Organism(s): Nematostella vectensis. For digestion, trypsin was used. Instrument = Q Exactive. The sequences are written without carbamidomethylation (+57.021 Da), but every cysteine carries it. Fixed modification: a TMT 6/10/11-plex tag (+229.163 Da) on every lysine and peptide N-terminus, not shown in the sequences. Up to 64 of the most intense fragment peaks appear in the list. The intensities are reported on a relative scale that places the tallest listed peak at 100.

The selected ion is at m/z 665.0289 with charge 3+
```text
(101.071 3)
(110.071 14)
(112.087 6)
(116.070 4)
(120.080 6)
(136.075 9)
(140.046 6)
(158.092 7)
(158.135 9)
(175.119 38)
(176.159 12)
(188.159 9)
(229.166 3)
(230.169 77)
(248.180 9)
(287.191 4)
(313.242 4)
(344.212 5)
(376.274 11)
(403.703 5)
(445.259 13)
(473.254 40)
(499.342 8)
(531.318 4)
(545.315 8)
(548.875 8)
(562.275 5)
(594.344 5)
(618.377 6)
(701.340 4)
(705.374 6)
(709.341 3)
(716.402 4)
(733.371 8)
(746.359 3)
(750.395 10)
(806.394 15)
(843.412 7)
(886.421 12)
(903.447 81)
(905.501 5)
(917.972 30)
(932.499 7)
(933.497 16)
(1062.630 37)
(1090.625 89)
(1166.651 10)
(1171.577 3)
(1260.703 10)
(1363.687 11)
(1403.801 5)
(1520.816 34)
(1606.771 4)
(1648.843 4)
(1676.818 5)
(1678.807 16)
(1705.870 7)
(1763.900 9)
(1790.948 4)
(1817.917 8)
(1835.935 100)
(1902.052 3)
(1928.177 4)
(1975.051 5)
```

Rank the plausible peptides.
GGEPYKPPFGCGLR
Estimated probability: 0.99
Competing matches: nothing close

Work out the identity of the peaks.
175.119 = y1; 562.275 = y5; 709.341 = y6; 806.394 = y7; 403.703 = y7++; 903.447 = y8; 1260.703 = y9; 1520.816 = y11; 287.191 = b1; 344.212 = b2; 473.254 = b3; 733.371 = b5; 1090.625 = b6; 594.344 = b7++; 716.402 = b9++; 1648.843 = b11; 1705.870 = b12; 158.092 = y1-NH3; 886.421 = y8-NH3; 445.259 = a3; 705.374 = a5; 1062.630 = a6; 618.377 = int PYK; 112.087 = immonium R-NH3; 120.080 = immonium F; 136.075 = immonium Y; 230.169 = whole tag